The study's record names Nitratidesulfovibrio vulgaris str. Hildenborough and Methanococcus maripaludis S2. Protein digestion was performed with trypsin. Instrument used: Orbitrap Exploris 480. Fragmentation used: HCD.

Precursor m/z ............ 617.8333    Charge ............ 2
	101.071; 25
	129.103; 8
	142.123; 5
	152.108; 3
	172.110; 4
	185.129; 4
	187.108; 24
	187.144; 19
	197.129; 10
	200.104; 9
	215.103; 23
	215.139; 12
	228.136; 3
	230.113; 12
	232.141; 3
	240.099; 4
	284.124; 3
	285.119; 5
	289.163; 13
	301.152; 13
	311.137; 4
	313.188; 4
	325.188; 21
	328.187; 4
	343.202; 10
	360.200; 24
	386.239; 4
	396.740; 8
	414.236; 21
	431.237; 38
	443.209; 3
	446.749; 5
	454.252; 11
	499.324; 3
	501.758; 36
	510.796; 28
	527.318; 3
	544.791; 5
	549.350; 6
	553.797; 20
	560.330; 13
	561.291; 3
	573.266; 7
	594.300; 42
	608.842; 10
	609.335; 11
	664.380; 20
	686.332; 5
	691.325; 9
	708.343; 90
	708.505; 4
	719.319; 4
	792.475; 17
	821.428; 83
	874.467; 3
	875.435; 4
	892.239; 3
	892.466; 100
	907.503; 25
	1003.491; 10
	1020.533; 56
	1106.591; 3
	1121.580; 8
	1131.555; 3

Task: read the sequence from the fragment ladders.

The uncharged mass of the precursor at m/z 617.8333 (2+) is 1233.652 Da.

We read the y series from the C-terminus, starting from water plus a proton (19.018):
y2 232.141: +213.123 = maybe G + R, or N + V; order not shown
y3 289.163: +57.022 = G
y4 360.200: +71.037 = A
y5 431.237: +71.037 = A
y6 594.300: +163.063 = Y
y7 708.343: +114.043 = N
y8 821.428: +113.085 = L/I
y9 892.466: +71.038 = A
y10 1020.533: +128.067 = Q
y11 1121.580: +101.047 = T
Interval from the last y ion to the full peptide (MH+): 113.08 = L/I

b series read N-terminus first; origin at a proton (1.007):
b2 215.139: +214.132 = maybe L/I + T; order not shown
b3 343.202: +128.063 = Q
b4 414.236: +71.034 = A
b5 527.318: +113.082 = L/I

Result: LTQALNYAAG[213.123], incomplete where a mass is shown. L stands for leucine or isoleucine, which have the same mass.

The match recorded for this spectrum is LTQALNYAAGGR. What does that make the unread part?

Gap 213.123 -> GR (213.123)
Peptide mass: 1233.647 Da (calculated).

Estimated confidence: 99%
Peak annotations: {"892.466": "y9", "708.343": "y7", "821.428": "y8", "1020.533": "y10", "594.300": "y6", "431.237": "y5", "101.071": "imm. Q", "360.200": "y4", "325.188": "b3-18", "414.236": "b4", "187.144": "a2", "301.152": "internal TQA", "289.163": "y3", "230.113": "internal TQ", "215.139": "b2", "197.129": "b2-18", "1003.491": "y10-17", "343.202": "b3", "691.325": "y7-17", "200.104": "internal QA", "1121.580": "y11", "313.188": "internal QAL", "386.239": "a4", "875.435": "y9-17", "172.110": "internal QA-28", "185.129": "internal AL", "561.291": "y11^2+", "527.318": "b5", "499.324": "a5", "228.136": "internal LN", "232.141": "y2"}
Likely co-fragmented peptide: DVLDKDVFRK, 2+, precursor 617.85. Ions: b2 215.103, b3 328.187, y4 549.350, y5 664.380, y6 792.475, y7 907.503